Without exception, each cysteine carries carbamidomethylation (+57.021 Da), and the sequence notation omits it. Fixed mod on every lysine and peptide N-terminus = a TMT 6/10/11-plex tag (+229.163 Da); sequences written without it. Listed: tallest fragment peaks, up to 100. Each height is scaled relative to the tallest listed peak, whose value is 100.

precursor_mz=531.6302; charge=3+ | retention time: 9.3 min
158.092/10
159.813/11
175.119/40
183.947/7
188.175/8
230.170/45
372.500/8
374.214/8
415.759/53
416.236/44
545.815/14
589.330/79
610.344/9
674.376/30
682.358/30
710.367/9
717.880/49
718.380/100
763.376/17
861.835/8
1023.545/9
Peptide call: ADGKPYEQAR [high, 99%]
PTMs: only the fixed ones | Calculated mass: 1591.8724 Da | Precursor error: -2.3 ppm | Intensity explained: 59%
Ion assignments: 175.119 is y_1; 374.214 is y_3; 763.376 is y_6; 589.330 is y_8++; 416.236 is b_2; 415.759 is b_4++; 545.815 is b_6++; 610.344 is b_7++; 674.376 is b_8++; 158.092 is y_1-NH3; 230.170 is whole tag

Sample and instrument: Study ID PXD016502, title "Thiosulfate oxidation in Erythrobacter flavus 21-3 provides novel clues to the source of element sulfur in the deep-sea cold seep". Sample organism: Qipengyuania flava. The study asks how the cold-seep bacterium Erythrobacter flavus 21-3, which lacks the Sox complex, oxidises thiosulfate and makes zero-valent sulfur. TMT proteomics compared cells grown in 2216E medium with or without 40 mM thiosulfate, harvested at 18 h and 36 h, in three biological replicates. Candidate genes were then tested with knockout mutants. The sample: strain: 21-3; genome: CP032228; material: cells; genotype: wild type; medium: 2216E marine broth in artificial seawater. Proteins were proteolysed with trypsin. Tandem mass spectra were obtained on Q Exactive Plus by means of HCD fragmentation.